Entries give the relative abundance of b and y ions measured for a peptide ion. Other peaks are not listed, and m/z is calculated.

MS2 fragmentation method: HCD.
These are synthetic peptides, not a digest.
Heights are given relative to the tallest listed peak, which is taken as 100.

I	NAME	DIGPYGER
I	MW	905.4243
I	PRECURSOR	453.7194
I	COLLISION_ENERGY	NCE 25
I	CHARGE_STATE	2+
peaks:
mz=175.119 h=2 label=y1
mz=229.118 h=18 label=b2
mz=262.627 h=1 label=y4^2
mz=286.140 h=5 label=b3
mz=311.153 h=18 label=y5^2
mz=339.664 h=31 label=y6^2
mz=361.183 h=8 label=y3
mz=396.206 h=1 label=y7^2
mz=524.246 h=9 label=y4
mz=621.299 h=17 label=y5
mz=678.321 h=100 label=y6
$$$$

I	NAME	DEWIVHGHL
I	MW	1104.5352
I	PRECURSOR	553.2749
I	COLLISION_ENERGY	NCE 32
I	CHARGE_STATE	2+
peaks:
mz=132.102 h=3 label=y1
mz=232.124 h=1 label=y4^2
mz=245.077 h=40 label=b2
mz=269.161 h=35 label=y2
mz=281.658 h=2 label=y5^2
mz=326.182 h=50 label=y3
mz=338.200 h=5 label=y6^2
mz=431.156 h=64 label=b3
mz=431.240 h=28 label=y7^2
mz=463.241 h=70 label=y4
mz=487.728 h=6 label=b8^2
mz=495.761 h=3 label=y8^2
mz=544.240 h=8 label=b4
mz=562.310 h=100 label=y5
mz=643.309 h=3 label=b5
mz=675.394 h=71 label=y6
mz=780.367 h=3 label=b6
mz=837.389 h=2 label=b7
mz=861.473 h=37 label=y7
mz=974.448 h=3 label=b8
$$$$

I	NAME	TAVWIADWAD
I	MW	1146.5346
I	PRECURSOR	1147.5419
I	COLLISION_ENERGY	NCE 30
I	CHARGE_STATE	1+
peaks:
mz=173.092 h=19 label=b2
mz=272.160 h=55 label=b3
mz=458.240 h=100 label=b4
mz=571.324 h=31 label=b5
mz=642.361 h=14 label=b6
mz=757.388 h=11 label=b7
mz=943.467 h=7 label=b8
$$$$

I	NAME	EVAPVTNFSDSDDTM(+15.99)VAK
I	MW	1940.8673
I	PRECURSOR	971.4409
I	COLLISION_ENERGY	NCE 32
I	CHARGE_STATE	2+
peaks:
mz=147.113 h=23 label=y1
mz=218.150 h=31 label=y2
mz=229.118 h=54 label=b2
mz=300.155 h=15 label=b3
mz=317.218 h=18 label=y3
mz=397.208 h=8 label=b4
mz=464.254 h=13 label=y4
mz=496.277 h=8 label=b5
mz=565.301 h=32 label=y5
mz=680.328 h=20 label=y6
mz=795.355 h=14 label=y7
mz=821.867 h=63 label=y15^2
mz=857.385 h=13 label=y16^2
mz=882.387 h=44 label=y8
mz=997.414 h=27 label=y9
mz=1084.446 h=100 label=y10
mz=1231.515 h=45 label=y11
mz=1345.558 h=42 label=y12
mz=1446.605 h=69 label=y13
mz=1545.674 h=10 label=y14
mz=1642.726 h=14 label=y15
$$$$

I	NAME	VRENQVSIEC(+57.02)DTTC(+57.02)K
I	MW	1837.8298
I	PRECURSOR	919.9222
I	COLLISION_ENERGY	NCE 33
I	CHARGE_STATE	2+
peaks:
mz=147.113 h=22 label=y1
mz=307.143 h=100 label=y2
mz=385.219 h=5 label=b3
mz=408.191 h=50 label=y3
mz=499.262 h=5 label=b4
mz=509.239 h=54 label=y4
mz=624.266 h=23 label=y5
mz=627.321 h=22 label=b5
mz=716.330 h=5 label=b12^2
mz=726.389 h=56 label=b6
mz=784.296 h=31 label=y6
mz=813.421 h=28 label=b7
mz=870.388 h=7 label=y14^2
mz=913.339 h=32 label=y7
mz=926.505 h=55 label=b8
mz=1026.423 h=18 label=y8
mz=1055.548 h=54 label=b9
mz=1113.455 h=30 label=y9
mz=1330.606 h=73 label=b11
mz=1431.653 h=7 label=b12
mz=1532.701 h=14 label=b13
$$$$

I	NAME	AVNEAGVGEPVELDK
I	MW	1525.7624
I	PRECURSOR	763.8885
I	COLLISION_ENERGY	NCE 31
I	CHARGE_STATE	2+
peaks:
mz=147.113 h=6 label=y1
mz=171.113 h=20 label=b2
mz=262.140 h=16 label=y2
mz=285.156 h=28 label=b3
mz=375.224 h=18 label=y3
mz=414.198 h=19 label=b4
mz=485.235 h=4 label=b5
mz=504.266 h=21 label=y4
mz=542.257 h=9 label=b6
mz=603.335 h=2 label=y5
mz=641.325 h=4 label=b7
mz=700.388 h=86 label=y6
mz=827.389 h=3 label=b9
mz=829.430 h=9 label=y7
mz=886.452 h=100 label=y8
mz=985.520 h=20 label=y9
mz=1042.542 h=82 label=y10
mz=1113.579 h=49 label=y11
mz=1242.621 h=9 label=y12
mz=1356.664 h=10 label=y13
$$$$

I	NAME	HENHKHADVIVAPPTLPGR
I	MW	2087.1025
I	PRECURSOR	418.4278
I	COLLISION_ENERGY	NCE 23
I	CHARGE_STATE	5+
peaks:
mz=165.100 h=23 label=y3^2
mz=175.119 h=9 label=y1
mz=221.642 h=2 label=y4^2
mz=232.140 h=6 label=y2
mz=267.109 h=3 label=b2
mz=320.692 h=1 label=y6^2
mz=323.814 h=10 label=b8^3
mz=329.193 h=100 label=y3
mz=356.837 h=15 label=b9^3
mz=369.219 h=14 label=y7^2
mz=394.532 h=14 label=b10^3
mz=427.555 h=12 label=b11^3
mz=427.704 h=2 label=b7^2
mz=442.277 h=12 label=y4
mz=451.234 h=31 label=b12^3
mz=483.585 h=7 label=b13^3
mz=485.218 h=20 label=b8^2
mz=518.211 h=1 label=b4
mz=534.752 h=95 label=b9^2
mz=543.325 h=14 label=y5
mz=549.618 h=3 label=b15^3
mz=591.294 h=42 label=b10^2
mz=640.378 h=14 label=y6
mz=640.828 h=37 label=b11^2
mz=676.347 h=75 label=b12^2
$$$$

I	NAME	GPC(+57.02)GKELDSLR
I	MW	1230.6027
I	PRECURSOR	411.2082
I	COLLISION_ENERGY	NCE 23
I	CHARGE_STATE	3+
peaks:
mz=155.081 h=13 label=b2
mz=175.119 h=4 label=y1
mz=245.635 h=2 label=y4^2
mz=288.203 h=2 label=y2
mz=302.177 h=2 label=y5^2
mz=315.112 h=9 label=b3
mz=371.681 h=6 label=b7^2
mz=375.235 h=18 label=y3
mz=429.195 h=7 label=b8^2
mz=430.745 h=3 label=y7^2
mz=459.256 h=35 label=y8^2
mz=472.711 h=2 label=b9^2
mz=490.262 h=30 label=y4
mz=500.229 h=3 label=b5
mz=539.271 h=100 label=y9^2
mz=587.798 h=1 label=y10^2
mz=603.346 h=8 label=y5
mz=629.271 h=7 label=b6
mz=732.389 h=6 label=y6
$$$$

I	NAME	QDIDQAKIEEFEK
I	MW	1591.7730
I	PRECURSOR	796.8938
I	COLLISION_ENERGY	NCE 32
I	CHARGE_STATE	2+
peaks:
mz=147.113 h=81 label=y1
mz=244.093 h=100 label=b2
mz=276.155 h=43 label=y2
mz=357.177 h=35 label=b3
mz=423.224 h=49 label=y3
mz=472.204 h=30 label=b4
mz=561.295 h=14 label=y9^2
mz=618.809 h=22 label=y10^2
mz=671.299 h=14 label=b6
mz=675.351 h=49 label=y11^2
mz=681.309 h=57 label=y5
mz=723.841 h=11 label=b12^2
mz=732.864 h=30 label=y12^2
mz=794.393 h=68 label=y6
mz=922.488 h=65 label=y7
mz=993.525 h=51 label=y8
mz=1121.584 h=27 label=y9
mz=1170.564 h=8 label=b10
mz=1236.611 h=59 label=y10
mz=1349.695 h=11 label=y11
$$$$